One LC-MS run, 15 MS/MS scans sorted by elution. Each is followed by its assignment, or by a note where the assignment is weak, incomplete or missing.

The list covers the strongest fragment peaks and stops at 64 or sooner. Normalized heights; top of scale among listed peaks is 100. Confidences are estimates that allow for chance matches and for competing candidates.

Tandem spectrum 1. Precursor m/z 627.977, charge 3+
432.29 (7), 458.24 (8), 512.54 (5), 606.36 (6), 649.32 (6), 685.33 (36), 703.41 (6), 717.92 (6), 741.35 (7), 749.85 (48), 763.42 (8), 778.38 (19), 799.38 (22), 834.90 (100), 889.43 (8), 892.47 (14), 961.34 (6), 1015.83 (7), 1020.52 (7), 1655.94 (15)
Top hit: NVAVEGEEM[+31.9898]KTTESVVK
P(correct): 35%
Fragment ions:
y4	432.29
y7	763.42
y12 2+	685.33
y13 2+	749.85
y14 2+	799.38
y15 2+	834.90
y13-NH3 2+	741.35

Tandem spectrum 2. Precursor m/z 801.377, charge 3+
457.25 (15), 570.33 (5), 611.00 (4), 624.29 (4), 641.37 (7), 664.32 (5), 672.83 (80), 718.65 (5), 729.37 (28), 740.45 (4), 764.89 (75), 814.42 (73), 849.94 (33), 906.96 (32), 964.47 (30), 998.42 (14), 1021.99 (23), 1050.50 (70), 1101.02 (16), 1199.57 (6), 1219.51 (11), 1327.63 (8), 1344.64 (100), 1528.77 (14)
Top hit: GGSTGDDNAVALPAGGRGDEEELSK
P(correct): 40%
Fragment ions:
y13	1344.64
y13 2+	672.83
y14 2+	729.37
y15	1528.77
y15 2+	764.89
y16 2+	814.42
y17 2+	849.94
y18 2+	906.96
y19 2+	964.47
y20 2+	1021.99
y21 2+	1050.50
y22 2+	1101.02
y13-NH3	1327.63
y13-NH3 2+	664.32

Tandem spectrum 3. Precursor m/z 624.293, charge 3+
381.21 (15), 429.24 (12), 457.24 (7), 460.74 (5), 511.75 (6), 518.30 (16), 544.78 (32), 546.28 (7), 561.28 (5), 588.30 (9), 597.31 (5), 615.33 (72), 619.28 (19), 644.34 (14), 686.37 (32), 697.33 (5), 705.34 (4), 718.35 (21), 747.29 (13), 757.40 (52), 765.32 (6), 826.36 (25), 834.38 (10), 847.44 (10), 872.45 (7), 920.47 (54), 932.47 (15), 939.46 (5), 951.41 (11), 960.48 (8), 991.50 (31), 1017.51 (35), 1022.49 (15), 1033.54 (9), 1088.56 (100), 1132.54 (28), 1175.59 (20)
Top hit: TTGFDSSSPAYAAPHFSK
P(correct): 90%
Fragment ions:
y3	381.21
y5	615.33
y6	686.37
y7	757.40
y8	920.47
y8 2+	460.74
y9	991.50
y10	1088.56
y10 2+	544.78
y11	1175.59
y11 2+	588.30
b10	951.41
y5-H2O	597.31
b8-H2O	765.32

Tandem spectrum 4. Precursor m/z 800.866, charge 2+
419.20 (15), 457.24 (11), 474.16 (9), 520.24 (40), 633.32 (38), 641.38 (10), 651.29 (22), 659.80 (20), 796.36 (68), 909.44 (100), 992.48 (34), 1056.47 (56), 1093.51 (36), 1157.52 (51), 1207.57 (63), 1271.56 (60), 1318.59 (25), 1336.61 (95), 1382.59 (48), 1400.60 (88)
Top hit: TVENTM[+15.9949]LM[+31.9898]LTEDR
P(correct): 90%
Fragment ions:
y4	520.24
y5	633.32
y6	796.36
y7	909.44
y8	1056.47
y9	1157.52
y10	1271.56
y11	1400.60
y8-CH4SO	992.48
y9-CH4SO	1093.51
y10-CH4SO	1207.57
y11-CH4SO	1336.61
y11-H2O	1382.59

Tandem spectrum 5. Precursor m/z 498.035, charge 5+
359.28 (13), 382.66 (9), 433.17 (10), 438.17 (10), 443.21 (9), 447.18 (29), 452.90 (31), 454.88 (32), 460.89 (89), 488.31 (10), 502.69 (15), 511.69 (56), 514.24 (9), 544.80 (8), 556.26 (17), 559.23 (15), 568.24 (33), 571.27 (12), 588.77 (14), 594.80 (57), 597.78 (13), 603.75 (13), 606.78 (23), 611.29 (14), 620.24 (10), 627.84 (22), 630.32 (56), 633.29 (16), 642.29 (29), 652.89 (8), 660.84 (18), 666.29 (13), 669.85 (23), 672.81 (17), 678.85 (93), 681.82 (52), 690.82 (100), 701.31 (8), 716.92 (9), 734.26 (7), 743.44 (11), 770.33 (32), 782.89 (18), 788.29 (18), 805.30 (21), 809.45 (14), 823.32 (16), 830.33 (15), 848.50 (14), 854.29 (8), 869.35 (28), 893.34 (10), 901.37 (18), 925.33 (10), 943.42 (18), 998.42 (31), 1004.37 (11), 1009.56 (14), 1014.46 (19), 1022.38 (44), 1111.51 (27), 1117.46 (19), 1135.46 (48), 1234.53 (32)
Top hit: GGSTGYDNAVALPAGGRGDEEELVK, carrying an aluminium ion in place of three protons (+23.958 Da) at an undetermined site
P(correct): 40%
Fragment ions:
y4	488.31
y11 2+	606.78
y12 2+	642.29
y13 2+	690.82
y13 3+	460.89
y15 2+	782.89
b9	823.32
y11-H2O 2+	597.78
y12-H2O 2+	633.29
y13-H2O 2+	681.82
b7-H2O	620.24
b9-H2O	805.30

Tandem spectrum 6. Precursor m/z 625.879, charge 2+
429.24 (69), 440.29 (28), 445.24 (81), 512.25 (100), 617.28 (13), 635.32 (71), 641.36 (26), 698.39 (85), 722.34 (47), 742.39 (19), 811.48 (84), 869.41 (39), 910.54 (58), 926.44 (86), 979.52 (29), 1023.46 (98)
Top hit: NILVIGPVP[+15.9949]GQK
P(correct): 35%
Fragment ions:
y4	445.24
y6	641.36
y7	698.39
y8	811.48
y9	910.54
b4	440.29

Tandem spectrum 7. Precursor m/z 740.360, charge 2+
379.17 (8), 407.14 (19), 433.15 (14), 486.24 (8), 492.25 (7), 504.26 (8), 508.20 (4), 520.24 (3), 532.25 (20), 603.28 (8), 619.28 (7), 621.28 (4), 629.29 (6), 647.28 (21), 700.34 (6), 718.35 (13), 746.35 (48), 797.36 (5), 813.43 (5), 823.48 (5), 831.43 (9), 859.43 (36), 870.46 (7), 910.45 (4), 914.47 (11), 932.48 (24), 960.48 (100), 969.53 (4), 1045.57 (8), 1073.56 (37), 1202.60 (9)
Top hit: GGYEITIVDAS[+27.9949]NGR
P(correct): 80%
Fragment ions:
y5	532.25
y6	647.28
y7	746.35
y8	859.43
y9	960.48
y10	1073.56
y11	1202.60
b5	520.24
b6	621.28
b6-H2O	603.28
a5	492.25

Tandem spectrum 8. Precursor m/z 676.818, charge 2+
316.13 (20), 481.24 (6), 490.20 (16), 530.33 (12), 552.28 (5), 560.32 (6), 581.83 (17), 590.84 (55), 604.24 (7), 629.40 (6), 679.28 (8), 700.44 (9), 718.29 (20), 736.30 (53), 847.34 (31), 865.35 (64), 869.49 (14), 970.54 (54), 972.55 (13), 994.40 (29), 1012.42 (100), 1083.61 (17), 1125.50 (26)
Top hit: AGVLFEGGNW[+31.9898]DR
P(correct): 35%
Fragment ions:
y5	679.28
y6	736.30
y7	865.35
y8	1012.42
y9	1125.50
y3-H2O	490.20
y6-H2O	718.29
y7-H2O	847.34
y8-H2O	994.40

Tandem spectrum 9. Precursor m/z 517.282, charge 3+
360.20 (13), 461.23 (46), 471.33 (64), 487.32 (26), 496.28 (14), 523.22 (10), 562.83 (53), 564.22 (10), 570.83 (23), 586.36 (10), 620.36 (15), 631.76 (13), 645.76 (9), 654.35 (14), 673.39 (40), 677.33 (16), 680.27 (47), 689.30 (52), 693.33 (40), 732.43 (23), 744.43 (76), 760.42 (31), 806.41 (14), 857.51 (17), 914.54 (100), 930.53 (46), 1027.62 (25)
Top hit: FFDP[+15.9949]LGLASDPVKK
P(correct): 40%
Fragment ions:
y4	471.33
y5	586.36
y6	673.39
y7	744.43
y8	857.51
y9	914.54
y10	1027.62
y11 2+	570.83
b4	523.22
b6	693.33
b7	806.41

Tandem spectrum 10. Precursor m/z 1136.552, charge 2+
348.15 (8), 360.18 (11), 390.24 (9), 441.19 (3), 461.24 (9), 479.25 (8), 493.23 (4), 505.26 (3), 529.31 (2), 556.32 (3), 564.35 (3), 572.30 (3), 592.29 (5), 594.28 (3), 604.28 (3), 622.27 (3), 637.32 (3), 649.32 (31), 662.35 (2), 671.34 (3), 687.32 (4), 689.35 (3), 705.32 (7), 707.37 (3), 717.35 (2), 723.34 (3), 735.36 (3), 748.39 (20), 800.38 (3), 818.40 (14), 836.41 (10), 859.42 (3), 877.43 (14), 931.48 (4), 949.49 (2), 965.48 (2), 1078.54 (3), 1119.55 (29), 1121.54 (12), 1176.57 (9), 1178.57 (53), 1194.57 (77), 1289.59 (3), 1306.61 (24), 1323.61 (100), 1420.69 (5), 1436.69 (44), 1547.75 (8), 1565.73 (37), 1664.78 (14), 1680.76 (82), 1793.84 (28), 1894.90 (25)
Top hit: LTYTLDEIEGP[+15.9949]FEVGSDGSVK
P(correct): 55%
Fragment ions:
y4	390.24
y5	505.26
y6	592.29
y7	649.32
y8	748.39
y9	877.43
y12	1194.57
y13	1323.61
y14	1436.69
y15	1565.73
y16	1680.76
y17	1793.84
y18	1894.90
b4	479.25
b7	836.41
b8	949.49
b9	1078.54
y9-H2O	859.42
y11-H2O	1119.55
b4-H2O	461.24
b6-H2O	689.35
b7-H2O	818.40
b8-H2O	931.48
int YTLD	493.23

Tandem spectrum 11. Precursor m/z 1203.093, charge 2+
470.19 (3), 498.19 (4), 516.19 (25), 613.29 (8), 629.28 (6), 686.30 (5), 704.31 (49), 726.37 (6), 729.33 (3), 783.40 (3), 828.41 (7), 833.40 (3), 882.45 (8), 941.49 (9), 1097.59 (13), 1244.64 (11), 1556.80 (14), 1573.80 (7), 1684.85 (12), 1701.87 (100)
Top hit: SKPETGEVIGVFESLQPSDTDLG
P(correct): 90%
Fragment ions:
y7	704.31
b7	729.33
b8	828.41
b9	941.49
b11	1097.59
b12	1244.64
b15	1573.80
b16	1701.87
y7-H2O	686.30
b15-NH3	1556.80
b16-NH3	1684.85
int PSDTD	516.19
int PSDTDL	629.28

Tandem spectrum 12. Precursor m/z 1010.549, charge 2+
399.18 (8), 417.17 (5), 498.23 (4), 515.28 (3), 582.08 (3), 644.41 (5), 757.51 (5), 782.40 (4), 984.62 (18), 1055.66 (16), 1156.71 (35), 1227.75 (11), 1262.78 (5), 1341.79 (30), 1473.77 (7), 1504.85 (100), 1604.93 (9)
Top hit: SNNTVYNATAGGIISK[+27.9949]ILR
P(correct): 25%
Runners-up: SNNTVYNATAGGIIS[+27.9949]KILR, 10%
Positional isomers that this scan does not fully resolve.
Fragment ions (best match):
y5	644.41
y9	984.62
y10	1055.66
y11	1156.71
y12	1227.75
y13	1341.79
y14	1504.85
b4	417.17
b5-H2O	498.23

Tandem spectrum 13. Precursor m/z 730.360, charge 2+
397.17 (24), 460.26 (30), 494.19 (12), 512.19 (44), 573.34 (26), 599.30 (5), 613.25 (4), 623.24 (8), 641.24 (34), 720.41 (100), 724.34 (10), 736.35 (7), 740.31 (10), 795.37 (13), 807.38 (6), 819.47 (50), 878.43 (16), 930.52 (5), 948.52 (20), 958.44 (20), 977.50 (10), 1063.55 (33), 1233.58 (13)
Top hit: IN[-17.0265]GEDEVFIGDIR
P(correct): 70%
Fragment ions:
y5	573.34
y6	720.41
y7	819.47
y8	948.52
y9	1063.55
b4	397.17
b6	641.24
b7	740.31
b5-H2O	494.19
b6-H2O	623.24
a6	613.25

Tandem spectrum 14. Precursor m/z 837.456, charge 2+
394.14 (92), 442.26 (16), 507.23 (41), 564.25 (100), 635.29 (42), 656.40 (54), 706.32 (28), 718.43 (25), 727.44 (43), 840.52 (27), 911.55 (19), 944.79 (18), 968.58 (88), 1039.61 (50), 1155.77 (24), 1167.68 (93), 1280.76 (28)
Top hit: [+27.9949]-FAM[+15.9949]LGAAGAIAPEILGK
P(correct): 90%
Fragment ions:
y6	656.40
y7	727.44
y8	840.52
y9	911.55
y10	968.58
y11	1039.61
y13	1167.68
y14	1280.76
b3	394.14
b4	507.23
b5	564.25
b6	635.29
b7	706.32

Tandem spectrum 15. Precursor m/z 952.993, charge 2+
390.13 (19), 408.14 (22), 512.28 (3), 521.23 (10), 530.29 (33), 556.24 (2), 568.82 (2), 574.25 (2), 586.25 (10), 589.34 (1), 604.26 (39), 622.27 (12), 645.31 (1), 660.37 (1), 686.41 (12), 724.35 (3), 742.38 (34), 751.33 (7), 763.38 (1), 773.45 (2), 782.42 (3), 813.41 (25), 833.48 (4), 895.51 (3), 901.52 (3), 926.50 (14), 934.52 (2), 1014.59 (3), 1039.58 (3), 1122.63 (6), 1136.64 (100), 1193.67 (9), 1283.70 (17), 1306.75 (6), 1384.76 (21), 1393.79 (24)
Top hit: [+27.9949]-YSEITFPILAPDPATNK
P(correct): 70%
Runners-up: YS[+27.9949]EITFPILAPDPATNK, 20%
Positional isomers that this scan does not fully resolve.
Fragment ions (best match):
y5	530.29
y7	742.38
y8	813.41
y9	926.50
y10	1039.58
y11	1136.64
y11 2+	568.82
y12	1283.70
y13	1384.76
b3	408.14
b4	521.23
b5	622.27
y5-H2O	512.28
y7-H2O	724.35
b3-H2O	390.13
b5-H2O	604.26
b6-H2O	751.33

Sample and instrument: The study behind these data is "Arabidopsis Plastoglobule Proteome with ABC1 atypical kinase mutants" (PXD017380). The sample analysed here came from Arabidopsis thaliana. Conditions of this sample: strain: Col-0; time: 2.5 weeks growth; medium: soil, 16 hour photoperiod. For digestion, trypsin was used. The measurements were made on Q Exactive.